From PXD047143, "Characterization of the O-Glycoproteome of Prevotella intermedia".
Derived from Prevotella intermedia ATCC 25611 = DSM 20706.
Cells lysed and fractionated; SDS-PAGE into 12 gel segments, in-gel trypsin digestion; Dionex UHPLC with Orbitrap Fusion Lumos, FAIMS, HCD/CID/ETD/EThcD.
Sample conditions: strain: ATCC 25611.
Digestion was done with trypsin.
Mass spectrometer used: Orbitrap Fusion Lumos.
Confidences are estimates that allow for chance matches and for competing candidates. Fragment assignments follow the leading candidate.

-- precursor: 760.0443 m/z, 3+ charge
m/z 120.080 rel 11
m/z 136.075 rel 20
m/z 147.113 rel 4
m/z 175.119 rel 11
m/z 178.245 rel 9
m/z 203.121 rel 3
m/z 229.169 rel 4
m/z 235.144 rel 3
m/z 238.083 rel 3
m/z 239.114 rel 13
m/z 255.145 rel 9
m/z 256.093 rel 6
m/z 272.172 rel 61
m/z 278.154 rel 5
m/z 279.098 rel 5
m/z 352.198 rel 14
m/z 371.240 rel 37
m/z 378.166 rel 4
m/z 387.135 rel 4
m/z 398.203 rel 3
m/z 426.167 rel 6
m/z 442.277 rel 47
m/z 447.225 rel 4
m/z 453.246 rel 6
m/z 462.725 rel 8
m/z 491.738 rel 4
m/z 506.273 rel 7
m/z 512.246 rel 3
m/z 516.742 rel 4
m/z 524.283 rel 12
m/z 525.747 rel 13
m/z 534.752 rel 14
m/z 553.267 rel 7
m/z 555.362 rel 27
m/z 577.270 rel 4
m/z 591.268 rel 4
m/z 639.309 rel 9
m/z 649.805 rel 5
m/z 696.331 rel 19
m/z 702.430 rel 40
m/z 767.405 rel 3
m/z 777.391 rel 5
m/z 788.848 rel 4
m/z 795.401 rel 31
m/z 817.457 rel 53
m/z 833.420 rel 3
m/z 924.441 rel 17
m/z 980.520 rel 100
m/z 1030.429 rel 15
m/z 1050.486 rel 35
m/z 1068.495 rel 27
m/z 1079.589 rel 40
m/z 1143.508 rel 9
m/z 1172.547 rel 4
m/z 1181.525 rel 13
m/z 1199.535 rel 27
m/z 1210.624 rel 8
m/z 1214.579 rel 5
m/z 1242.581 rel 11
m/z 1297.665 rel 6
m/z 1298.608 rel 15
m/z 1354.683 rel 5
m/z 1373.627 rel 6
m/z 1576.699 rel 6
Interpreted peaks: y8 = 980.52, y2 = 272.17, y7 = 817.46, y4 = 442.28, y6 = 702.43, y9 = 1079.59, y3 = 371.24, b11-H2O = 1050.49, b8 = 795.40, y5 = 555.36, b11 = 1068.50, b12 = 1199.54, imm Y = 136.08, b7 = 696.33, b9 = 924.44, b13 = 1298.61, b3 = 352.20, b11 2+ = 534.75, b12-H2O = 1181.53, b2 = 239.11, b11-H2O 2+ = 525.75, b5 = 524.28, imm F = 120.08, y1 = 175.12, y2-NH3 = 255.15, b6 = 639.31, y10 = 1210.62, b9 2+ = 462.73, b5-H2O = 506.27, internal YDF = 426.17, y11 = 1297.67, b4 = 453.25, b15 = 1576.70, b13 2+ = 649.81, b8-H2O = 777.39, y12 = 1354.68, internal YD = 279.10, b12-H2O 2+ = 591.27, b15 2+ = 788.85, internal VYD = 378.17, internal DFLA = 447.23, a8 = 767.41, b8 2+ = 398.20
First choice: THLTAN(deam)GVEGSMVYDFLAVPR [confident]
Modifications: deamidation on N6
Molecular formula: C101H156N26O32S
Monoisotopic mass: 2277.1100 Da
Intensity explained: 87%
Cleavages seen: 19 of 20
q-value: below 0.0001
Precursor neutral mass: 2277.111 Da
Residues the ladder does not order: T1-H2